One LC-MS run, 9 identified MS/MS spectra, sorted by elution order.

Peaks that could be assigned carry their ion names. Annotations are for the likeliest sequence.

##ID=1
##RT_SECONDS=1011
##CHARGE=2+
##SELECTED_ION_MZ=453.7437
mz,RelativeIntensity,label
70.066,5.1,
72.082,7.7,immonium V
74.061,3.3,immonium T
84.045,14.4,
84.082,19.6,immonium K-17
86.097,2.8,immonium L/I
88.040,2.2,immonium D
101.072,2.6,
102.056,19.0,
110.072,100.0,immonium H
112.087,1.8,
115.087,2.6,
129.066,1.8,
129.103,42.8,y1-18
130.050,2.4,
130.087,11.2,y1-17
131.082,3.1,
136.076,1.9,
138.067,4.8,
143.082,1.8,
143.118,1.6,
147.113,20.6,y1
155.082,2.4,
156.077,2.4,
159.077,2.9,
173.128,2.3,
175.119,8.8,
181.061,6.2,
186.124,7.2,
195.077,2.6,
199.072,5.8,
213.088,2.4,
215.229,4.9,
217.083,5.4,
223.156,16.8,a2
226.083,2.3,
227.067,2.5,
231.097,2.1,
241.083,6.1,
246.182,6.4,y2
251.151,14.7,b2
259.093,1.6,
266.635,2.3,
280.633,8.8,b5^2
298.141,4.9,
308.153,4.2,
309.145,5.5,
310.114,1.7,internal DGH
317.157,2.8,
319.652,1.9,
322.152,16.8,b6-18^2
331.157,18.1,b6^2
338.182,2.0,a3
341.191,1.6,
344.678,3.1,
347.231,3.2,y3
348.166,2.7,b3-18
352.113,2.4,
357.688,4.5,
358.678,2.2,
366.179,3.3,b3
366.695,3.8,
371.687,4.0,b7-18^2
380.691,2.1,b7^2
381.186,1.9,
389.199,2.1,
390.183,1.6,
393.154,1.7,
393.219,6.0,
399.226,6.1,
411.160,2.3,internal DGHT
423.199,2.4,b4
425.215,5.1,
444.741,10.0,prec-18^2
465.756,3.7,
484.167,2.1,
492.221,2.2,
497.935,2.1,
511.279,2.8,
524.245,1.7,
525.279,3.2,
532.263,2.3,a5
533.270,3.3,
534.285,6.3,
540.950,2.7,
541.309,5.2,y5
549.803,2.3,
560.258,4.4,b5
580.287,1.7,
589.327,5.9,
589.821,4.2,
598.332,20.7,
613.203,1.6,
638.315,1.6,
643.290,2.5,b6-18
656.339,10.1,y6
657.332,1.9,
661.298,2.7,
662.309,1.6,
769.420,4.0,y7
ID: HLDGHTVK
ID confidence: firm
Molecular formula: C39H63N13O12
Explained intensity: 57%
Bond coverage: 7 of 7
Measured neutral mass: 905.473 Da

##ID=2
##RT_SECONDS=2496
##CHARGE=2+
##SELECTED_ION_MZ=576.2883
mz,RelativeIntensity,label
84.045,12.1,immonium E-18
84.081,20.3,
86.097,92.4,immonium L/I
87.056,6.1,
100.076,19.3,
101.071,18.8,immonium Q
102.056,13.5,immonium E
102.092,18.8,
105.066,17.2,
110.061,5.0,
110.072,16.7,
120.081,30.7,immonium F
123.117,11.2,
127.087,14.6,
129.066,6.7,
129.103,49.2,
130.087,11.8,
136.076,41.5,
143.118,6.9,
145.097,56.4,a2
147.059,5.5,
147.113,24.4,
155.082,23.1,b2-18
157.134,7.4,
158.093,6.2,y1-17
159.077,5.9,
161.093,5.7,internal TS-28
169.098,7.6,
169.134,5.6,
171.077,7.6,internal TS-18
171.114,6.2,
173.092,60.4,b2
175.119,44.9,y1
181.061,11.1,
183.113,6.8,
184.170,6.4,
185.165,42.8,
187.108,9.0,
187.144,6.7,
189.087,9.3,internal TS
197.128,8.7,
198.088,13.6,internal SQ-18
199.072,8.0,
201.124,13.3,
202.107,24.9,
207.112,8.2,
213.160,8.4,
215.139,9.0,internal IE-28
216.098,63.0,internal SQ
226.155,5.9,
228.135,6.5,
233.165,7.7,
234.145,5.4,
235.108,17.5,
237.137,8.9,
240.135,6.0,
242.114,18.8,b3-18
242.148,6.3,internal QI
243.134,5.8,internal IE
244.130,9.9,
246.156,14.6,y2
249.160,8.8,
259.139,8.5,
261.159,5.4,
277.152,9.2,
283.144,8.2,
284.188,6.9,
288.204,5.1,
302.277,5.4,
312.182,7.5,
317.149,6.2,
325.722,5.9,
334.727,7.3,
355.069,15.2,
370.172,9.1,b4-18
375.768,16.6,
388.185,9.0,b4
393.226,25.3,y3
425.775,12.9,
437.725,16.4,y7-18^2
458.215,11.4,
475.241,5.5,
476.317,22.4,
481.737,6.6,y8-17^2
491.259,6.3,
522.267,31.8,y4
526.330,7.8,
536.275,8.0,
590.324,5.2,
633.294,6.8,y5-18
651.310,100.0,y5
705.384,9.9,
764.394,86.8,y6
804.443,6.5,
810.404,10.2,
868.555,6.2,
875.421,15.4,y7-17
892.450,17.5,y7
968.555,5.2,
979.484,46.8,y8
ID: ATSQIEEFAR
ID confidence: firm
Molecular formula: C49H78N14O18
Explained intensity: 54%
Bond coverage: 8 of 9
Measured neutral mass: 1150.562 Da

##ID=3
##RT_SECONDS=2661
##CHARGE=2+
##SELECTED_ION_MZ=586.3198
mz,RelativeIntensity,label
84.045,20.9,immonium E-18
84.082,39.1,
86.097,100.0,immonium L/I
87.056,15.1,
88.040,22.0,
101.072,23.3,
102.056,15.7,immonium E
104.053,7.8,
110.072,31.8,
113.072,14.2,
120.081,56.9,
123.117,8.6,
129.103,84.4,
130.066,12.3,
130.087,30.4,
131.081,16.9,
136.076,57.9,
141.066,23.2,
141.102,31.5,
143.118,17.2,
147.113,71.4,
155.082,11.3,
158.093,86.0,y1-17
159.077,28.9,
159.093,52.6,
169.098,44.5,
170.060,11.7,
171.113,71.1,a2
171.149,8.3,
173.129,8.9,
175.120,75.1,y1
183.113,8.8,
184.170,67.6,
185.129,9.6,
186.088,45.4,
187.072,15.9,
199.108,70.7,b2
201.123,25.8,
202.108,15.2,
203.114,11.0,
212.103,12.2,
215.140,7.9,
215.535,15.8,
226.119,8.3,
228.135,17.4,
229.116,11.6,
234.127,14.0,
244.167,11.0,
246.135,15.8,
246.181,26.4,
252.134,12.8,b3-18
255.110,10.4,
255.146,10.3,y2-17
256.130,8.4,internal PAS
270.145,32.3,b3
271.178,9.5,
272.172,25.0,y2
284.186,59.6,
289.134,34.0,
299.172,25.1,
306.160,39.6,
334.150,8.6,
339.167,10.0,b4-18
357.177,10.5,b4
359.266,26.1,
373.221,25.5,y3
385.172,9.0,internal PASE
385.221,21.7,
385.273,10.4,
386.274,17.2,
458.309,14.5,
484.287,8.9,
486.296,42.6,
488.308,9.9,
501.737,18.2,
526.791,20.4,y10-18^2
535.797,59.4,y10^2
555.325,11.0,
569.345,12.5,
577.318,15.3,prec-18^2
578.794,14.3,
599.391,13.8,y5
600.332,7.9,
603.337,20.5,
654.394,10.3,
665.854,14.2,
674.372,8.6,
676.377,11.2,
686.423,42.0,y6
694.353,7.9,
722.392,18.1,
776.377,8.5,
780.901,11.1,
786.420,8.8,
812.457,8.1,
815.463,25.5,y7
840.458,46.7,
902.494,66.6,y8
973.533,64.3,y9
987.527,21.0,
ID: TPASESLLTPR
ID confidence: firm
Molecular formula: C50H86N14O18
Explained intensity: 35%
Bond coverage: 9 of 10
Measured neutral mass: 1170.625 Da
Probably co-isolated: WFGEVATHVK, charge 2, m/z 587.31; its peaks: 147.113 y1; 246.181 y2; 484.287 y4; 555.325 y5; 654.394 y6; 840.458 y8; 987.527 y9

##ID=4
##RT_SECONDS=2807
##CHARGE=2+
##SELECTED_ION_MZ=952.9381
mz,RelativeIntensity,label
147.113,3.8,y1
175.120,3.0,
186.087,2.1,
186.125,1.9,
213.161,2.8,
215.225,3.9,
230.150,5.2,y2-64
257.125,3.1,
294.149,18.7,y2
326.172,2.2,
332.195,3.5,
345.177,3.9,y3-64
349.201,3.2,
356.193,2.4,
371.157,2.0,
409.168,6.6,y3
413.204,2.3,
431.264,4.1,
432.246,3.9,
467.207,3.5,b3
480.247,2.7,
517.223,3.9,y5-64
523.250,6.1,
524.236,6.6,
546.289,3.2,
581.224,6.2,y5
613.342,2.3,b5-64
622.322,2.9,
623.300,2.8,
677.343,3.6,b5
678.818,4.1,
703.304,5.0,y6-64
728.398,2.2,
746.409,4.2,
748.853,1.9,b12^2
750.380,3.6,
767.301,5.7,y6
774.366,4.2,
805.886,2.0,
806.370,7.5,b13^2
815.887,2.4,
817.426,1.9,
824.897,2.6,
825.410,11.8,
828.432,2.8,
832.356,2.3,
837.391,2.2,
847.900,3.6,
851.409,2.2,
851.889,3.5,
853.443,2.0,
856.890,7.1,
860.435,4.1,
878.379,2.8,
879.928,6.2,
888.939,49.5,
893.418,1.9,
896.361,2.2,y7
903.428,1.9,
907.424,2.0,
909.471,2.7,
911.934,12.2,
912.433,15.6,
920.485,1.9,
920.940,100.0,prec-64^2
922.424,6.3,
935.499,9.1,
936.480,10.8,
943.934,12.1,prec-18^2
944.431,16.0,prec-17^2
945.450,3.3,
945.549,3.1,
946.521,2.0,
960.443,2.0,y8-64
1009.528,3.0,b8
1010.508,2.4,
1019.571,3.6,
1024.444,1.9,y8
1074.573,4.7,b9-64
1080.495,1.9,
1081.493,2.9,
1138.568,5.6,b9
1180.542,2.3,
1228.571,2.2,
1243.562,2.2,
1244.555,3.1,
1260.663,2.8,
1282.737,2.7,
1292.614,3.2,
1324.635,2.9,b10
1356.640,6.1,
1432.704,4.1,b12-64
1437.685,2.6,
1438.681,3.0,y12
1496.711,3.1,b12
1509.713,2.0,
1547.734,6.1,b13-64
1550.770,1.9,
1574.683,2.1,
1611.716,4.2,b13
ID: RM[Oxidation]YPLGFKEWGDDM[Oxidation]K
ID confidence: firm
Molecular formula: C85H125N21O25S2
Explained intensity: 45%
Bond coverage: 9 of 14
Measured neutral mass: 1903.862 Da

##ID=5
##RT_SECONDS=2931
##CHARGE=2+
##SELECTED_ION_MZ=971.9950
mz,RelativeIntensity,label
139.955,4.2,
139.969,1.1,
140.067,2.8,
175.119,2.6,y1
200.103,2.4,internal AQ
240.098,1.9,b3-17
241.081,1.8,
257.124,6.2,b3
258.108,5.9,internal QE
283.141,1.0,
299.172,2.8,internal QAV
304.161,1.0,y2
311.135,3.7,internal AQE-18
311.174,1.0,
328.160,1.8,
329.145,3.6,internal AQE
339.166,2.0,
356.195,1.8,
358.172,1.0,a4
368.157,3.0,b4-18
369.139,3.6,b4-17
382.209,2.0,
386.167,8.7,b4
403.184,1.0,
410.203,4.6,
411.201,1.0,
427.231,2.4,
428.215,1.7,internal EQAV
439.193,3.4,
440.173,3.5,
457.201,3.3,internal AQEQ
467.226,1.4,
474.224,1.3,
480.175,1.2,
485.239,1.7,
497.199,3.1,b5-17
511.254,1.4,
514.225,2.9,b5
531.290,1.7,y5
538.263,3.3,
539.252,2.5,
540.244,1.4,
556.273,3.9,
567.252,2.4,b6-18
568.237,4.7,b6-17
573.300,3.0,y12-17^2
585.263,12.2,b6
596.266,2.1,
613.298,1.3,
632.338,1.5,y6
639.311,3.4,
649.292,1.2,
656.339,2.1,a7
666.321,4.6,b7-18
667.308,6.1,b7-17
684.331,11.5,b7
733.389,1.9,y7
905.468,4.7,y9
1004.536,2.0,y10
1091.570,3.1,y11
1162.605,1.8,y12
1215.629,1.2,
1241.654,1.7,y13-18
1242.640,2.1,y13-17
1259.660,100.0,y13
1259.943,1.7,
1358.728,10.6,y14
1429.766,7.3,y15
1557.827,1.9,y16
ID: GAQEQAVPASVTATTGAVER
ID confidence: firm
Molecular formula: C80H135N25O31
Explained intensity: 79%
Bond coverage: 14 of 19
Measured neutral mass: 1941.975 Da

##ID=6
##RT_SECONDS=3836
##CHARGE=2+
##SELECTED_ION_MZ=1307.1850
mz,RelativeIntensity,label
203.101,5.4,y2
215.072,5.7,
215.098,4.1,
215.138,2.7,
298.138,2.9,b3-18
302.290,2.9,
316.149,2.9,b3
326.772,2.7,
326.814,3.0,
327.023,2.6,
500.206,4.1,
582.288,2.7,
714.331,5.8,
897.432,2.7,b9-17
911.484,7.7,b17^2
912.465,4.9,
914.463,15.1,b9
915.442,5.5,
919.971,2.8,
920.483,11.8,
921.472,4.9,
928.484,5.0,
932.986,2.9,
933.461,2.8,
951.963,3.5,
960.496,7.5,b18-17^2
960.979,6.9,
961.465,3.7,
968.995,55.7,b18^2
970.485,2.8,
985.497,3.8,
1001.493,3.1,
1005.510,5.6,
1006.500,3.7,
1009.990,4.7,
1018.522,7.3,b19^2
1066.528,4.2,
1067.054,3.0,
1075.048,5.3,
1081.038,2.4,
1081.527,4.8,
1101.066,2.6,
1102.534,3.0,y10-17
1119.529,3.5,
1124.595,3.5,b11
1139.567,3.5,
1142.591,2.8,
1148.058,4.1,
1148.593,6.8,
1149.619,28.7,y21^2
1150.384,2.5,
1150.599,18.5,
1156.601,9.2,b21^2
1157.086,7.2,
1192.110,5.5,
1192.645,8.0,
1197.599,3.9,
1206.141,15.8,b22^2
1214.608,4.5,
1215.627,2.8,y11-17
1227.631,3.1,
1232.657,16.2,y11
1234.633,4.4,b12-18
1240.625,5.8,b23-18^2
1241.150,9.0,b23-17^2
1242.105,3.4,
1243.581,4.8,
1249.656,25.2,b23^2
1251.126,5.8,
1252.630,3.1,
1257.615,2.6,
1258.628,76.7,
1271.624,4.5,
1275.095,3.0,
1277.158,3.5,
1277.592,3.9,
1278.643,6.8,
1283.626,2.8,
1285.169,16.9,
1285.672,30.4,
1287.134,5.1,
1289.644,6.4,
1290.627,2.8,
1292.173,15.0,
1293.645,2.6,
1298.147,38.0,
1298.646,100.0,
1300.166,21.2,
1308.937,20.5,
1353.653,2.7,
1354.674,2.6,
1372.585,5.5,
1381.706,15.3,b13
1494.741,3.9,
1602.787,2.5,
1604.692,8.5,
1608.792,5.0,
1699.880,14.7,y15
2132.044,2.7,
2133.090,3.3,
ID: VSEVGATNRPIQELNGRDVLYVSP
ID confidence: good
Molecular formula: C113H185N33O38
Explained intensity: 29%
Bond coverage: 10 of 23
Measured neutral mass: 2612.355 Da

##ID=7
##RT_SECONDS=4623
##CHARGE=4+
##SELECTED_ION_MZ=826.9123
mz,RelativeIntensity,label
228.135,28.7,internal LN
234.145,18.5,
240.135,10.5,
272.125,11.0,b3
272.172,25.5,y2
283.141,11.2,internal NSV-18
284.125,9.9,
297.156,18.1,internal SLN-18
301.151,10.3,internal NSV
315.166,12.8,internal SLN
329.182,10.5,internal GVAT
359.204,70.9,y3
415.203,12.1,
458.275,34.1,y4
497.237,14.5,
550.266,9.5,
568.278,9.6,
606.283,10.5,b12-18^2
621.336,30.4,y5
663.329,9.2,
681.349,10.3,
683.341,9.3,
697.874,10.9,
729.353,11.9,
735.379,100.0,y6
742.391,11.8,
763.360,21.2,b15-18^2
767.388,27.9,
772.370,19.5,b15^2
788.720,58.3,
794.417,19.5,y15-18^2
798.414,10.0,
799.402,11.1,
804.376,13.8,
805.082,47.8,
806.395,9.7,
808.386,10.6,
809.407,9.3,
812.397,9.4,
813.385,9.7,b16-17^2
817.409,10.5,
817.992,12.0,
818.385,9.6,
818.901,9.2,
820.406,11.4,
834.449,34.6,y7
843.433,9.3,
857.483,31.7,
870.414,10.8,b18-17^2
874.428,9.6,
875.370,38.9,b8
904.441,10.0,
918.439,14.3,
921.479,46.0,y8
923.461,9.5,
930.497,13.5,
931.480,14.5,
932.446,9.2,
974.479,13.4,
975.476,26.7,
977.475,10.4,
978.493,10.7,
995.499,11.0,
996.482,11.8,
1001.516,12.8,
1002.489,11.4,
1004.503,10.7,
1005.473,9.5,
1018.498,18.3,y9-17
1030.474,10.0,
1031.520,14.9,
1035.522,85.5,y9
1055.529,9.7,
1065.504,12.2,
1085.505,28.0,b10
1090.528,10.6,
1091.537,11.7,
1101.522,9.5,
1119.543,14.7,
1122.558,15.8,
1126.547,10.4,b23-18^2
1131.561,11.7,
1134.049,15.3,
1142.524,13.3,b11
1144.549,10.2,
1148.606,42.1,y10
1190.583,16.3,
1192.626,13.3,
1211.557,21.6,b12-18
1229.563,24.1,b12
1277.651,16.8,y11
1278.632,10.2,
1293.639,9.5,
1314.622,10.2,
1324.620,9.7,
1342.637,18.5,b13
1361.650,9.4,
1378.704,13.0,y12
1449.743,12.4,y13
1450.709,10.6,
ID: AAEYMTHAPLGSLNSVGGVATEINSVNYVSPR
ID confidence: firm
Molecular formula: C143H226N40O48S
Explained intensity: 50%
Bond coverage: 19 of 31
Measured neutral mass: 3303.620 Da

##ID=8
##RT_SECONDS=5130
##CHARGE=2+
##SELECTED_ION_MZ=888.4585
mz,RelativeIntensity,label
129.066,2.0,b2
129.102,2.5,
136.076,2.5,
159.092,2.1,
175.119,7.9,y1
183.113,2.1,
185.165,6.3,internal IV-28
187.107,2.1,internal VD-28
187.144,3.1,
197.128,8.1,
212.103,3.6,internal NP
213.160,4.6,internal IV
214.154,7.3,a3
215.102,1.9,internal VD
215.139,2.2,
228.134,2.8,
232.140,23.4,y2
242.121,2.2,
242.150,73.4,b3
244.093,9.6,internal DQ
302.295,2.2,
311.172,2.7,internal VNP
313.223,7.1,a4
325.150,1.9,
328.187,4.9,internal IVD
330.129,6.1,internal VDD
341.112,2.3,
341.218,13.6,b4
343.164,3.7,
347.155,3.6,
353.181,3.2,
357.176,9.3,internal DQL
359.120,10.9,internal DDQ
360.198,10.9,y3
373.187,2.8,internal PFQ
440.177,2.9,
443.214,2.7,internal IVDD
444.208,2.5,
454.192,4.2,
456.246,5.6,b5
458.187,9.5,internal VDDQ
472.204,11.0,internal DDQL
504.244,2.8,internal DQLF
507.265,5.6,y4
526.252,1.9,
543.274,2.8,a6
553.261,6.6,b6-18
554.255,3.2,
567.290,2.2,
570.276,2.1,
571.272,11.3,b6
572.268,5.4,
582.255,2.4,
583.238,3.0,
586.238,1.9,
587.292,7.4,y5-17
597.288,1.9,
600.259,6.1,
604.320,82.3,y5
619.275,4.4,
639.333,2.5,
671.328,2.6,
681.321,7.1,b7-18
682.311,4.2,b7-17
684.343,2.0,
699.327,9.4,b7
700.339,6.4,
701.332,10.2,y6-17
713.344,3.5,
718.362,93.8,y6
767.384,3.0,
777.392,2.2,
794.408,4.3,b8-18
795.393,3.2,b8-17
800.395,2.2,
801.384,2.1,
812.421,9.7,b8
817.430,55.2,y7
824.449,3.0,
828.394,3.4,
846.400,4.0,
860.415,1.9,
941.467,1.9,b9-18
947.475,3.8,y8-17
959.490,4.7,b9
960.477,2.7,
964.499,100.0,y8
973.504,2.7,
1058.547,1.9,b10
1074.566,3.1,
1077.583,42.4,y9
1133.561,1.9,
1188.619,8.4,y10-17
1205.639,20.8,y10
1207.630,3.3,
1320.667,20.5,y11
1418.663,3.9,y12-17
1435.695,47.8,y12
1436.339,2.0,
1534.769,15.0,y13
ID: GAIVDDQLFVNPFQGR
ID confidence: firm
Molecular formula: C80H122N22O24
Explained intensity: 85%
Bond coverage: 14 of 15
Measured neutral mass: 1774.902 Da

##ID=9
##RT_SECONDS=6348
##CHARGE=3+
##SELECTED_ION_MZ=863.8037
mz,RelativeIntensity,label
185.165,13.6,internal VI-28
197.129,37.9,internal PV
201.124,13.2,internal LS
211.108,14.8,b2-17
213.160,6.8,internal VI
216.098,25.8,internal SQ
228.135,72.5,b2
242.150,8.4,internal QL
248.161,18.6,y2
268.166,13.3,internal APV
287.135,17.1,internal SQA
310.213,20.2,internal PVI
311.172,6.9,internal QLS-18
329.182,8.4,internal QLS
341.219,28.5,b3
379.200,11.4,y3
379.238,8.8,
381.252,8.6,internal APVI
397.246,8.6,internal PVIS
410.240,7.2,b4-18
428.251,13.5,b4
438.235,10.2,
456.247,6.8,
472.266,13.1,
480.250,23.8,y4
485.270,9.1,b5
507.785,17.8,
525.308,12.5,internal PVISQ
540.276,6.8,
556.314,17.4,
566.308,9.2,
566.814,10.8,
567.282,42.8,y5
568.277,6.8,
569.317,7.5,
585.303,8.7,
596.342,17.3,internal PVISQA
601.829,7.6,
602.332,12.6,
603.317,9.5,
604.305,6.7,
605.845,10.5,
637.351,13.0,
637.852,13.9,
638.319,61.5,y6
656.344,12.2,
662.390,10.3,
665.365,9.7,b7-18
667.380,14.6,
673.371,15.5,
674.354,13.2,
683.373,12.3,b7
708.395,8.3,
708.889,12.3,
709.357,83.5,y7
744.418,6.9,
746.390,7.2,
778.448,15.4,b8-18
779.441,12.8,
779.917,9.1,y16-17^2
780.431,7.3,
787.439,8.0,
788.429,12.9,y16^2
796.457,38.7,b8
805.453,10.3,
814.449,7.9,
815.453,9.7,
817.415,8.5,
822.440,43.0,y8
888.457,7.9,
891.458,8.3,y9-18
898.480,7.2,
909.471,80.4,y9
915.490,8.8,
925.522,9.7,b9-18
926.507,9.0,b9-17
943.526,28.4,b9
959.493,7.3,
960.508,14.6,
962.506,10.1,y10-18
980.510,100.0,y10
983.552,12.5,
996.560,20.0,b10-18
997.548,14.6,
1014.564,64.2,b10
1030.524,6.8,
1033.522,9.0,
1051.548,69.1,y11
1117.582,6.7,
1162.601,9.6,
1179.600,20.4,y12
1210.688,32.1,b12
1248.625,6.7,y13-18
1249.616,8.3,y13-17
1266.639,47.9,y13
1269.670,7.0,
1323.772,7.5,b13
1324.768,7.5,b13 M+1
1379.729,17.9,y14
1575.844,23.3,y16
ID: VQLSGPTLFAPVISQAASLAASTMTK
ID confidence: firm
Molecular formula: C115H193N29O36S
Explained intensity: 74%
Bond coverage: 21 of 25
Measured neutral mass: 2588.389 Da

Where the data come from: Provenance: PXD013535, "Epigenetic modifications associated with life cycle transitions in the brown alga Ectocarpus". The origin of the sample is Ectocarpus siliculosus. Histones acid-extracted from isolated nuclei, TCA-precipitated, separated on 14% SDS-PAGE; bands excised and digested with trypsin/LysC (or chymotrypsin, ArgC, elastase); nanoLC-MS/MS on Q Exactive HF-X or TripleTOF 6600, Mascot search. Experimental condition: strain: Ec32; material: histones from isolated nuclei; extract: acid-extracted histones, SDS-PAGE gel band, protease digest. The sample was digested using trypsin. Acquired on Q Exactive HF-X with HCD.